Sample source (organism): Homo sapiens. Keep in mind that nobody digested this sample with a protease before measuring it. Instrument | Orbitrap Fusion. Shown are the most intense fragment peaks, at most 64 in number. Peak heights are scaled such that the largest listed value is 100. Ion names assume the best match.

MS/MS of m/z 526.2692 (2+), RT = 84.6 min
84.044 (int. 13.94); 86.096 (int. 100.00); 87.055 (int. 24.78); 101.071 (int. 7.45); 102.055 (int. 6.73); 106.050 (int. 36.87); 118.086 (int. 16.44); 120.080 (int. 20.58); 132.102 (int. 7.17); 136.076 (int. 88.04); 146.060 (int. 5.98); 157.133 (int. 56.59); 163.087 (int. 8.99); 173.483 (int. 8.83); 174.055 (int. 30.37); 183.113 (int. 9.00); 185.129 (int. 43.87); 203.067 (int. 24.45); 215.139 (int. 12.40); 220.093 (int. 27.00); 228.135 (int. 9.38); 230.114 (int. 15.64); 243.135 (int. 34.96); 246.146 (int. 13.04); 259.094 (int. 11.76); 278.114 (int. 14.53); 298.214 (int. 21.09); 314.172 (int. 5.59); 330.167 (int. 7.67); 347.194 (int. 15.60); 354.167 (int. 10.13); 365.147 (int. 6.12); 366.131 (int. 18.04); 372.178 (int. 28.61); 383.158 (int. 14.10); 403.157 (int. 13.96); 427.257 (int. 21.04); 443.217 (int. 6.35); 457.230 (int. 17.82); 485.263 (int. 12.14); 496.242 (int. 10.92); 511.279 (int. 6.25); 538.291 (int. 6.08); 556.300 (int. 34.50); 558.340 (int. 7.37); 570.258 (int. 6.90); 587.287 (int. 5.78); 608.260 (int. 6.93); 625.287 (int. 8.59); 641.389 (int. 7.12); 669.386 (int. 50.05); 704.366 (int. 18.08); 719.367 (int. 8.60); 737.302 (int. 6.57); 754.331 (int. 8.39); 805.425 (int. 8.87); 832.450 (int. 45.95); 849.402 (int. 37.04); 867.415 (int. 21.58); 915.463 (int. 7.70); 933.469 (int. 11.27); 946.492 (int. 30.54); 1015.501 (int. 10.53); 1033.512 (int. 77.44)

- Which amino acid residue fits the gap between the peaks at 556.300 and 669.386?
  For a gap of 113.086, the match is leucine or isoleucine (L/I), with residue mass 113.084.

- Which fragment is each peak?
  84.044 = immonium E-H2O | 86.096 = immonium L/I | 87.055 = immonium N | 102.055 = immonium E | 106.050 = y1 | 136.076 = immonium Y | 157.133 = a2 | 185.129 = b2 | 203.067 = y2-NH3 | 215.139 = internal-LE-CO | 220.093 = y2 | 243.135 = internal-LE | 259.094 = internal-EE | 278.114 = internal-YN | 298.214 = b3 | 354.167 = internal-LEE-H2O | 365.147 = y3-H2O | 366.131 = y3-NH3 | 372.178 = internal-LEE | 383.158 = y3 | 427.257 = b4 | 485.263 = internal-LLEE | 496.242 = y4 | 538.291 = b5-H2O | 556.300 = b5 | 608.260 = y5-NH3 | 625.287 = y5 | 641.389 = a6 | 669.386 = b6 | 737.302 = y6-NH3 | 754.331 = y6 | 832.450 = b7 | 849.402 = y7-H2O | 867.415 = y7 | 946.492 = b8

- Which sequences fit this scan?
  1. ALLEELYNS: high

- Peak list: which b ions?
  b2, b3, b4, b5, b6, b7 and b8.

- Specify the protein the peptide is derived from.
  DNA replication ATP-dependent helicase/nuclease DNA2 (DNA2, P51530), residues 727 to 735.